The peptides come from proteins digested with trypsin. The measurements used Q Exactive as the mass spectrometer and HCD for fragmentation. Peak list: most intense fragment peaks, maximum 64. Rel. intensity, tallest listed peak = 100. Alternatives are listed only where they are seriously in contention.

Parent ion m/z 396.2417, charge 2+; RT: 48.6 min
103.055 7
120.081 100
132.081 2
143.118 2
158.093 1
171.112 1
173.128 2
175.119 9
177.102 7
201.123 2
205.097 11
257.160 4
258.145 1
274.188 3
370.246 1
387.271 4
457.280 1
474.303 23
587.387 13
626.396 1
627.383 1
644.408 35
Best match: FGLSVLR
How sure: low
Other possibilities: FGISVLR, low
The sequence fits with Ile and with Leu.
Fragment assignments for the leading candidate: imm(F) at 120.081, internal GL-CO at 143.118, y1-NH3+ at 158.093, internal GL at 171.112, internal LS-CO at 173.128, y1+ at 175.119, a2+ at 177.102, internal LS at 201.123, b2+ at 205.097, internal GLS at 258.145, y3-NH3+ at 370.246, y3+ at 387.271, y4-NH3+ at 457.280, y4+ at 474.303, y5+ at 587.387, y6-H2O+ at 626.396, y6-NH3+ at 627.383, y6+ at 644.408